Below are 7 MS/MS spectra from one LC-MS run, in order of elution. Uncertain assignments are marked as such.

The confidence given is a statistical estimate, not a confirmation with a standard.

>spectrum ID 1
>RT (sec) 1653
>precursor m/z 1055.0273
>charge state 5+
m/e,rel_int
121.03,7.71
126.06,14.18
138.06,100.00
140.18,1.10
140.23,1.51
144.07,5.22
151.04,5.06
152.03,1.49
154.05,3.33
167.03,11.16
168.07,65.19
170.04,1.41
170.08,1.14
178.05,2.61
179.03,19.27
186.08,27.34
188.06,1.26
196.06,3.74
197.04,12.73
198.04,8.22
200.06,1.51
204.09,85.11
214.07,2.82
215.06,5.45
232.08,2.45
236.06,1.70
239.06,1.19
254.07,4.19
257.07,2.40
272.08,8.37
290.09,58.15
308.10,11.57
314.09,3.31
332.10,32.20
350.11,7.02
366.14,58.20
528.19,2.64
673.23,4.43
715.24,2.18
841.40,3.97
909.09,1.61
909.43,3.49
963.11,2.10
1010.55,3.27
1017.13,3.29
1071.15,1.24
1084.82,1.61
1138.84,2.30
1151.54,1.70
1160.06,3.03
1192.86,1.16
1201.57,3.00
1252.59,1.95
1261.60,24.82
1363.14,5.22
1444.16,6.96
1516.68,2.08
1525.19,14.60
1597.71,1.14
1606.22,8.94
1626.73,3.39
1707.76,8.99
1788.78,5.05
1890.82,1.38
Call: no peptide assigned

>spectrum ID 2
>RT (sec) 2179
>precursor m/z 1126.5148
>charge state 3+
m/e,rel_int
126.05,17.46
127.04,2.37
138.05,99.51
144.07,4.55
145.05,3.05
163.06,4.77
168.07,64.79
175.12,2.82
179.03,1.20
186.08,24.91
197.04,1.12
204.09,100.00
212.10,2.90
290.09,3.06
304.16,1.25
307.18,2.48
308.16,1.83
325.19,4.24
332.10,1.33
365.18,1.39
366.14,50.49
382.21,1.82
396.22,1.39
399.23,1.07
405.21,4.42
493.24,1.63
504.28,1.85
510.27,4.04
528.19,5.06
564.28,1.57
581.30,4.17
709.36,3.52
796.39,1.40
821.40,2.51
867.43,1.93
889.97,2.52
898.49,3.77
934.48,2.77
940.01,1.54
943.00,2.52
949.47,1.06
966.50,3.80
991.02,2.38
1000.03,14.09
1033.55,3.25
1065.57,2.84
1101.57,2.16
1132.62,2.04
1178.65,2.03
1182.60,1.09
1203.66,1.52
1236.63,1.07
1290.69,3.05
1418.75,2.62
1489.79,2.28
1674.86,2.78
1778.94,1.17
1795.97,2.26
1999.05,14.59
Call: NPLGQAQSAVVIN[Glycan:HexNAc3Hex6]VTER
Est. probability: 0.90
Explained peaks: 138.05 (HexNAc fragment), 144.07 (HexNAc fragment), 168.07 (HexNAc-2H2O), 175.12 (y1), 186.08 (HexNAc-H2O), 204.09 (HexNAc), 212.10 (b2), 304.16 (y2), 307.18 (b3-18), 308.16 (b3-17), 325.19 (b3), 365.18 (b4-17), 366.14 (HexHexNAc), 382.21 (b4), 396.22 (int(PLGQ)), 405.21 (y3), 493.24 (b5-17), 504.28 (y4), 510.27 (b5), 528.19 (Hex2HexNAc), 564.28 (b6-17), 581.30 (b6), 709.36 (b7), 796.39 (b8), 867.43 (b9), 898.49 (Y0^2), 949.47 (b10-17), 966.50 (b10), 1000.03 (Y1^2), 1065.57 (b11), 1101.57 (Y2^2), 1178.65 (b12), 1182.60 (Y3^2), 1795.97 (Y0), 1999.05 (Y1)

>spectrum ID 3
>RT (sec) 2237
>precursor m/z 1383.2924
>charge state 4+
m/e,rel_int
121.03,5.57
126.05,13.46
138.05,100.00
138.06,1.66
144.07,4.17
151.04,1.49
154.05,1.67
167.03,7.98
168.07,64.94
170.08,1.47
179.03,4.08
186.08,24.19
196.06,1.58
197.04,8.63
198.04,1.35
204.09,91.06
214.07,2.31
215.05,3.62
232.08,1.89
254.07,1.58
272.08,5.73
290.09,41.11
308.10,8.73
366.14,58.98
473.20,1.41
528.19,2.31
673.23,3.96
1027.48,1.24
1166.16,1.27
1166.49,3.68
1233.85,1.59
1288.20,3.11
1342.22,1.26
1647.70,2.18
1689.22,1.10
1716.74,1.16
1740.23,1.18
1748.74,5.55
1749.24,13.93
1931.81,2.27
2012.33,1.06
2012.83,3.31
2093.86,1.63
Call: no peptide assigned

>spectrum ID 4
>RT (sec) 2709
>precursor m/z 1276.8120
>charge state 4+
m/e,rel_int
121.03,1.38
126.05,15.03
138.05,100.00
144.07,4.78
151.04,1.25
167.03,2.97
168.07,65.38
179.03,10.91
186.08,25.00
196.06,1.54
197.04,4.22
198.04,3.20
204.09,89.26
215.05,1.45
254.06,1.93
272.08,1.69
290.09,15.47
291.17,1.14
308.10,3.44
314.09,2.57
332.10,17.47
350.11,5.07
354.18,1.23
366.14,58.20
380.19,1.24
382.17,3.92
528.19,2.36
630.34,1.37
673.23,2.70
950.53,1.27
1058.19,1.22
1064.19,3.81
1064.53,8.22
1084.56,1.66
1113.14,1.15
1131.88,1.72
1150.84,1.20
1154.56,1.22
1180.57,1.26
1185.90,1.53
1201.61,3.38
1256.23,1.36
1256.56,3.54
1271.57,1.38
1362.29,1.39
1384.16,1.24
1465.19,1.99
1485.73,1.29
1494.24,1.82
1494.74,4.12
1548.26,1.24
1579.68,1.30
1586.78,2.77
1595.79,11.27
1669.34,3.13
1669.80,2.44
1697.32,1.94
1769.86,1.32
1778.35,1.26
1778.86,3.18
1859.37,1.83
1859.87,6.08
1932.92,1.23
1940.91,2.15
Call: none found

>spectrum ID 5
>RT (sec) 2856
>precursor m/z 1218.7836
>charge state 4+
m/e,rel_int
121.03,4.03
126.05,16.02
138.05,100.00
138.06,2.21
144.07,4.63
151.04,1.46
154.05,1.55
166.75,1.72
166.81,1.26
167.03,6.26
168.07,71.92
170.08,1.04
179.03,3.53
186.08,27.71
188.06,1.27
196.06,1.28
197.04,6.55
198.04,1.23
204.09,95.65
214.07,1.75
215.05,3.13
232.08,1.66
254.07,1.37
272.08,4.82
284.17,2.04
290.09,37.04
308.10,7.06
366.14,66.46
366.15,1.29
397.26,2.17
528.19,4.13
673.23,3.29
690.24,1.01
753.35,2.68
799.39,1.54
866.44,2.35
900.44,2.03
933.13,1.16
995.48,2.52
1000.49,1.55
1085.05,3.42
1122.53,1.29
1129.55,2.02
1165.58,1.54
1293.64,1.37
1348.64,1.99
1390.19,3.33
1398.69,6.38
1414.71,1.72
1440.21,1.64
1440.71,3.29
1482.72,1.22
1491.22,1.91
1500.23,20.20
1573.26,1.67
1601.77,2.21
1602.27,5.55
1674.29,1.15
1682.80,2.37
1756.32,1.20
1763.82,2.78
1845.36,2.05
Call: GDTHTQILEGLQFN[Glycan:HexNAc4Hex5Fuc1NeuGc1]LTQTSEADIHK
Est. probability: 0.90
Explained peaks: 138.05 (HexNAc fragment), 144.07 (HexNAc fragment), 168.07 (HexNAc-2H2O), 186.08 (HexNAc-H2O), 204.09 (HexNAc), 284.17 (y2), 290.09 (NeuGc-H2O), 308.10 (NeuGc), 366.14 (HexHexNAc), 397.26 (y3), 528.19 (Hex2HexNAc), 753.35 (b7), 799.39 (y7), 866.44 (b8), 900.44 (y8), 995.48 (b9), 1000.49 (Y1^3), 1129.55 (y10), 1165.58 (b11), 1293.64 (b12), 1398.69 (Y0^2), 1440.71 (b13), 1500.23 (Y1^2), 1573.26 (Y1+Fuc^2), 1601.77 (Y2^2), 1602.27 (Y2^2 iso1), 1682.80 (Y3^2), 1763.82 (Y4^2)

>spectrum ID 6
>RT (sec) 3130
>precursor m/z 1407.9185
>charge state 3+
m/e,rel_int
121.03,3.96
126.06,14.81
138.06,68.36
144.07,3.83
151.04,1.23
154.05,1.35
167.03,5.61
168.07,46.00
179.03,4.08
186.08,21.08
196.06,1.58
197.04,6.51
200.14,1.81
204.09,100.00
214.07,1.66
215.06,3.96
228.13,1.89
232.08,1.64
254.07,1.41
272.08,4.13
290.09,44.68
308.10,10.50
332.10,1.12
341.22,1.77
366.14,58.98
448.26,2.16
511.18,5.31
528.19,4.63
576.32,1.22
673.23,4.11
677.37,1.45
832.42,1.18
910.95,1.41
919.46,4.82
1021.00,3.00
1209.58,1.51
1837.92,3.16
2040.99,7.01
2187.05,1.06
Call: NLINDYVSN[Glycan:HexNAc4Hex5Fuc1NeuGc2]QTQGMIK at M+1
Est. probability: 0.90
Explained peaks: 138.06 (HexNAc fragment), 144.07 (HexNAc fragment), 168.07 (HexNAc-2H2O), 186.08 (HexNAc-H2O), 200.14 (a2), 204.09 (HexNAc), 228.13 (b2), 290.09 (NeuGc-H2O), 308.10 (NeuGc), 341.22 (b3), 366.14 (HexHexNAc), 448.26 (y4), 528.19 (Hex2HexNAc), 576.32 (y5), 677.37 (y6), 832.42 (b7), 919.46 (b8), 1021.00 (Y1^2), 1837.92 (Y0), 2040.99 (Y1), 2187.05 (Y1+Fuc)

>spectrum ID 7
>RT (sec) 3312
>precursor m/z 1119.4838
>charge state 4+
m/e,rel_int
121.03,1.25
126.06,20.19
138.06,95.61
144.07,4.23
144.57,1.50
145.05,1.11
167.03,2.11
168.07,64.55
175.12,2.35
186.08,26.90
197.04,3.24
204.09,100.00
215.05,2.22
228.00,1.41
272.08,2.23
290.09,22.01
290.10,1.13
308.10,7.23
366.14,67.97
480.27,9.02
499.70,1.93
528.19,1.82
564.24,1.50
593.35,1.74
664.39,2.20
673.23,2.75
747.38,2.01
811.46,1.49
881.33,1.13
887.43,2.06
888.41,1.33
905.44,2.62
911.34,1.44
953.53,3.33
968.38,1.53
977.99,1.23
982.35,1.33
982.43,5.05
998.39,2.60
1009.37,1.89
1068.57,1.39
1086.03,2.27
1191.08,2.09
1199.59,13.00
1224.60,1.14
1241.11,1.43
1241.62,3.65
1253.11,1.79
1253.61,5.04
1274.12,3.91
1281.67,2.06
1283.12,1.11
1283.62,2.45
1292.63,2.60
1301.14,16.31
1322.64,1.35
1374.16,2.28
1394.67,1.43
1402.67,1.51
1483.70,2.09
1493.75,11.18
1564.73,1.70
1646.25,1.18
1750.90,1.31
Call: N[Glycan:HexNAc4Hex5Fuc1NeuGc1]ISEGFSGIPDNVDAAFALPAHR at M+1
Est. probability: 0.90
Explained peaks: 138.06 (HexNAc fragment), 144.07 (HexNAc fragment), 168.07 (HexNAc-2H2O), 175.12 (y1), 186.08 (HexNAc-H2O), 204.09 (HexNAc), 290.09 (NeuGc-H2O), 308.10 (NeuGc), 366.14 (HexHexNAc), 480.27 (y4), 528.19 (Hex2HexNAc), 593.35 (y5), 664.39 (y6), 747.38 (y14^2), 811.46 (y7), 887.43 (b9-18), 888.41 (b9-17), 905.44 (b9), 953.53 (y9), 977.99 (y19^2), 1068.57 (y10), 1086.03 (y21^2), 1199.59 (Y0^2), 1281.67 (y12), 1301.14 (Y1^2), 1374.16 (Y1+Fuc^2), 1402.67 (Y2^2), 1483.70 (Y3^2), 1493.75 (y14), 1564.73 (Y4^2), 1750.90 (y17)

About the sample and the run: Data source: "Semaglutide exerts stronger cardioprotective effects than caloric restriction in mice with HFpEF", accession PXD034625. Sample species: Mus musculus. Aged female mice were fed a high-fat diet with angiotensin II infusion to model HFpEF, then treated with semaglutide, vehicle or pair feeding, and compared with chow controls. Left ventricle and plasma proteomes were measured. Conditions of this sample: material: blood plasma. The peptides result from digestion with trypsin. Fragmentation | HCD.